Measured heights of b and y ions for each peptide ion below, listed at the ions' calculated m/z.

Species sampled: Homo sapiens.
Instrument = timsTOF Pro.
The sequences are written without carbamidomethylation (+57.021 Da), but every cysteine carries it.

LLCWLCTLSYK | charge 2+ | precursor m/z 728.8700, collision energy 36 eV
227.175 40 b2
310.176 47 y2
387.206 100 b3
397.208 74 y3
510.292 32 y4
573.285 50 b4
611.340 37 y5
686.369 15 b5
771.371 73 y6
846.400 37 b6
884.455 54 y7
1070.534 52 y8
1230.565 15 y9
1343.649 20 y10

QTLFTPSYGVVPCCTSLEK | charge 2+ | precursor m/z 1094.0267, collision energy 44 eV
343.198 31 b3
476.271 34 y4
490.266 56 b4
591.314 100 b5
688.366 13 b6
775.398 22 b7
897.380 24 y7
938.462 25 b8
994.433 46 y8
1093.502 59 y9
1094.552 24 b10
1193.620 24 b11
1249.592 23 y11
1499.687 19 y13
1596.740 35 y14
1697.787 7 y15

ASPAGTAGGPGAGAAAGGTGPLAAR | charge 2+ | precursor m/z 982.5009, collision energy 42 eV
246.156 54 y2
317.193 70 y3
327.166 72 b4
384.188 43 b5
485.235 46 b6
527.330 26 y5
556.273 67 b7
584.352 44 y6
613.294 60 b8
670.315 100 b9
685.399 48 y7
742.421 22 y8
799.442 93 y9
824.390 62 b11
870.479 41 y10
895.427 78 b12
941.516 43 y11
952.448 25 b13
1012.553 9 y12
1023.485 59 b14
1069.575 27 y13
1094.522 21 b15
1140.612 29 y14
1165.560 40 b16
1197.633 22 y15
1222.581 15 b17
1294.686 35 y16
1351.708 10 y17
1380.650 10 b19
1408.729 22 y18
1479.766 49 y19

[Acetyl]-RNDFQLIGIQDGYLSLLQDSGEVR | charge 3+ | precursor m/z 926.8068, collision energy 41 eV
274.187 49 y2
395.688 27 y7++
403.230 22 y3
408.704 53 b6++
428.189 29 b3
460.251 49 y4
465.246 32 b7++
493.756 43 b8++
508.772 67 y9++
547.283 37 y5
550.298 36 b9++
552.288 42 y10++
575.257 21 b4
608.830 39 y11++
662.310 54 y6
671.841 43 b11++
690.362 23 y12++
700.352 36 b12++
703.316 68 b5
776.386 15 y14++
781.884 44 b13++
790.369 100 y7
816.400 28 b6
838.426 43 b14++
840.415 40 y15++
881.942 37 b15++
903.453 56 y8
925.468 29 y17++
929.484 88 b7
938.484 13 b16++
986.505 24 b8
1016.537 38 y9
1059.055 11 b18++
1099.589 28 b9
1103.569 42 y10
1188.595 7 b21++
1216.653 28 y11
1227.648 33 b10
1233.629 6 y22++
1253.116 27 b22++
1342.675 26 b11
1379.717 12 y12
1399.696 13 b12
1436.738 14 y13
1551.765 13 y14
1562.760 6 b13

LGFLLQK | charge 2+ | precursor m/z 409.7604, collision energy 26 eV
275.171 88 y2
318.181 42 b3
388.255 100 y3
431.265 43 b4
501.340 93 y4
648.408 21 y5
705.429 83 y6

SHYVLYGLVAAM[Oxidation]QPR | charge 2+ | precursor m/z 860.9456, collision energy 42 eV
225.098 58 b2
388.162 71 b3
400.230 28 y3
487.230 41 b4
547.266 43 y4
600.314 100 b5
618.303 43 y5
689.340 8 y6
763.377 45 b6
788.408 73 y7
820.399 45 b7
901.492 38 y8
933.483 19 b8
958.514 17 y9
1032.551 46 b9
1121.577 24 y10
1234.661 23 y11
1333.730 41 y12
1496.793 27 y13

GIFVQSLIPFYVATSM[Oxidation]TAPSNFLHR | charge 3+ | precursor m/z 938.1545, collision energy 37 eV
312.178 52 y2
318.181 100 b3
387.206 40 y6++
417.250 91 b4
545.308 46 b5
632.340 83 b6
686.373 29 y5
745.424 36 b7
774.385 43 y14++
858.508 54 b8
870.458 43 y7
929.451 38 y16++
941.495 28 y8
977.978 60 y17++
1034.520 42 y18++
1042.543 35 y9
1091.062 32 y19++
1134.578 39 y20++
1189.578 9 y10
1198.607 25 y21++
1248.141 58 y22++

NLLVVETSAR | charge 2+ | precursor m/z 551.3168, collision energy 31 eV
228.134 23 b2
333.188 19 y3
341.218 50 b3
434.236 46 y4
440.287 32 b4
539.355 26 b5
563.278 84 y5
662.347 100 y6
761.415 95 y7
769.445 24 b7
856.477 12 b8
874.499 61 y8
987.583 21 y9

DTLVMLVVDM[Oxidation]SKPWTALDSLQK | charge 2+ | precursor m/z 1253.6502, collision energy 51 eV
275.171 100 y2
388.255 34 y3
429.234 82 b4
475.287 67 y4
560.275 45 b5
673.359 89 b6
703.398 77 y6
772.427 13 b7
774.436 18 y7
871.496 54 b8
1158.615 35 y10
1373.742 46 y12

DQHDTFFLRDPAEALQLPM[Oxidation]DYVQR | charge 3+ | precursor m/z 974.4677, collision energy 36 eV
303.178 42 y2
381.152 61 b3
402.246 82 y3
462.716 86 y7++
496.179 29 b4
519.258 85 y8++
565.309 16 y4
580.778 100 b9++
583.287 36 y9++
597.226 33 b5
639.829 54 y10++
739.869 65 y12++
786.857 46 b13++
822.376 43 b14++
823.914 83 y14++
878.918 69 b15++
924.424 74 y7
942.947 57 b16++
959.478 41 y16++
999.489 87 b17++
1004.447 23 b8
1016.020 61 y17++
1037.508 22 y8
1163.089 34 y19++
1165.567 34 y9
1213.612 37 y20++
1278.651 58 y10
1339.655 67 y22++
1374.142 54 b23++

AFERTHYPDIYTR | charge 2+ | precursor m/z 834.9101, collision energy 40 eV
276.167 62 y2
348.155 60 b3
439.230 32 y3
504.257 35 b4
552.314 43 y4
605.304 14 b5
667.341 32 y5
742.363 25 b6
764.394 100 y6
905.426 15 b7
927.457 30 y7
1002.479 26 b8
1064.516 39 y8
1117.506 28 b9
1165.564 35 y9

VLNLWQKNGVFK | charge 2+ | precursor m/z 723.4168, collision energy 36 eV
327.203 100 b3
440.287 38 b4
450.271 38 y4
692.409 70 y6
820.468 62 y7
882.520 36 b7
1006.547 16 y8
1119.631 61 y9

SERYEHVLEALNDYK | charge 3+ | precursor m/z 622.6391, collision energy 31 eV
310.176 46 y2
333.148 7 b5++
373.183 20 b3
401.678 100 b6++
425.203 21 y3
451.212 48 b7++
483.251 18 y8++
507.754 15 b8++
536.246 16 b4
539.246 30 y4
572.275 29 b9++
601.314 18 y10++
607.794 36 b10++
652.330 22 y5
664.336 21 b11++
665.289 13 b5
721.357 17 b12++
723.367 26 y6
778.871 10 b13++
802.348 54 b6
852.410 19 y7
901.416 11 b7
965.494 22 y8
1014.500 10 b8
1064.562 12 y9
1143.543 13 b9

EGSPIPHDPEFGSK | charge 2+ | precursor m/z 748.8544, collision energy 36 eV
234.145 16 y2
274.103 27 b3
291.166 62 y3
371.156 21 b4
438.235 100 y4
484.240 32 b5
567.277 14 y5
581.293 12 b6
664.330 54 y6
718.352 31 b7
779.357 15 y7
833.379 29 b8
916.416 21 y8
1013.469 83 y9
1059.474 7 b10
1126.553 15 y10
1223.605 15 y11
1263.564 15 b12